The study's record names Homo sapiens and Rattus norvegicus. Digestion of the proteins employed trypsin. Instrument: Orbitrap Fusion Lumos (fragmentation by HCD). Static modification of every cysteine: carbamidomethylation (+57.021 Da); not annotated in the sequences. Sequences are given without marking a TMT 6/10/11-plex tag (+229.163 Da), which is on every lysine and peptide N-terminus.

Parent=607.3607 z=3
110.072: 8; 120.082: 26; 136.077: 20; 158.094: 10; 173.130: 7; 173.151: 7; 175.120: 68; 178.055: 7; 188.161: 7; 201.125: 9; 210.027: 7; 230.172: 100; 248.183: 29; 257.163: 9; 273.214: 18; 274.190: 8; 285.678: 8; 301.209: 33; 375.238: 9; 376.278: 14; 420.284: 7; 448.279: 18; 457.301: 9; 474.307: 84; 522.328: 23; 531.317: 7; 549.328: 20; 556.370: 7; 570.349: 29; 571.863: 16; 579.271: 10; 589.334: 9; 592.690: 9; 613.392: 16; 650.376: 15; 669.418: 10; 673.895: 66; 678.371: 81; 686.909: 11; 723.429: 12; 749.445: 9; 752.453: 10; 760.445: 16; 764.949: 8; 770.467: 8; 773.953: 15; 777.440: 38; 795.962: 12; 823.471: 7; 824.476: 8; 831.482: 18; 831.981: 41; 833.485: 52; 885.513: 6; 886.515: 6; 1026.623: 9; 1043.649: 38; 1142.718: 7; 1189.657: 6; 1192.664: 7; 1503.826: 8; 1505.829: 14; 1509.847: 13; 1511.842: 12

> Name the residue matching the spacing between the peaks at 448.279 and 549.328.
gap=101.049; residue=threonine (T); residue mass=101.048

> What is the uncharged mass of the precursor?
By the relation M = (m/z − 1.00728) × 3, M is 1819.060 Da.

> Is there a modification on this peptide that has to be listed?
No, none.

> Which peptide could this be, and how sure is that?
AFTEVPKDVTVR (prob. 99%)

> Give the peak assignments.
y1 (175.120), y2 (274.190), y3 (375.238), y4 (474.307), y5 (589.334), y7 (1043.649), y7++ (522.328), y8 (1142.718), y8++ (571.863), y10++ (686.909), y11++ (760.445), b1 (301.209), b2 (448.279), b3 (549.328), b4 (678.371), b5 (777.440), b8++ (673.895), b9++ (723.429), b10++ (773.953), y1-NH3 (158.094), y2-NH3 (257.163), y7-NH3 (1026.623), b3-H2O (531.317), b10-H2O++ (764.949), a1 (273.214), a2 (420.284), a4 (650.376), a5 (749.445), int VT-CO (173.130), int VT (201.125), int PKD (570.349), int VPKD (669.418), int PKDVT (770.467), F immonium (120.082), tag ion (230.172)